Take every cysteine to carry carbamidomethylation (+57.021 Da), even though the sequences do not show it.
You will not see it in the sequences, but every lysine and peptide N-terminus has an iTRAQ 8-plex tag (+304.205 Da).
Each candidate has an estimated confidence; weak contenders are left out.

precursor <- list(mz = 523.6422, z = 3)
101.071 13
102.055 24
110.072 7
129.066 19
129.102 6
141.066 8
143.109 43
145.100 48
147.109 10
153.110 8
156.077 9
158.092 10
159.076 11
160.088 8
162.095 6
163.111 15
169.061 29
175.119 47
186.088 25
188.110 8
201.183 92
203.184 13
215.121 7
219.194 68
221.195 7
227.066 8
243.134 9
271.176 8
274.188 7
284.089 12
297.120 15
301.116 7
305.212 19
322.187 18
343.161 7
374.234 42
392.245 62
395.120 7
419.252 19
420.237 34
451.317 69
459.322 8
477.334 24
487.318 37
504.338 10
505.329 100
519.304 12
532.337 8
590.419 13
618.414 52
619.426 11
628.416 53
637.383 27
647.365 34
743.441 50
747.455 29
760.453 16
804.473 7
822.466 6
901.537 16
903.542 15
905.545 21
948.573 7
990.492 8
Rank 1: SLLEGQDAK
Confidence: very strong
Molecular formula: C54[13C]14H117N17[15N]2O22
Precursor error: +1.1 ppm
Measured neutral mass: 1567.905 Da
Stretches of unproven order: D7-A8
Fragment annotation:
101.071 13 Imm-Q
102.055 24 Imm-E
110.072 7 unknown
129.066 19 unknown
129.102 6 unknown
141.066 8 unknown
143.109 43 unknown
145.100 48 unknown
147.109 10 unknown
153.110 8 unknown
156.077 9 unknown
158.092 10 unknown
159.076 11 unknown
160.088 8 unknown
162.095 6 unknown
163.111 15 unknown
169.061 29 unknown
175.119 47 unknown
186.088 25 unknown
188.110 8 unknown
201.183 92 unknown
203.184 13 unknown
215.121 7 unknown
219.194 68 unknown
221.195 7 unknown
227.066 8 unknown
243.134 9 unknown
271.176 8 unknown
274.188 7 unknown
284.089 12 unknown
297.120 15 unknown
301.116 7 int(GQD)
305.212 19 intact tag
322.187 18 unknown
343.161 7 unknown
374.234 42 unknown
392.245 62 b1
395.120 7 unknown
419.252 19 unknown
420.237 34 unknown
451.317 69 y1
459.322 8 unknown
477.334 24 a2
487.318 37 b2-H2O
504.338 10 unknown
505.329 100 b2
519.304 12 unknown
532.337 8 unknown
590.419 13 a3
618.414 52 b3
619.426 11 unknown
628.416 53 unknown
637.383 27 y3
647.365 34 unknown
743.441 50 unknown
747.455 29 b4
760.453 16 unknown
804.473 7 b5
822.466 6 y5
901.537 16 unknown
903.542 15 unknown
905.545 21 unknown
948.573 7 unknown
990.492 8 unknown

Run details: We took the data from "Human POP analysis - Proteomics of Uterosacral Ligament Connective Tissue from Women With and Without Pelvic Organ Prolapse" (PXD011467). The sample was prepared from Homo sapiens. Experimental condition: material: uterosacral ligament connective tissue. Cleaved with trypsin. The measurements were made on Q Exactive.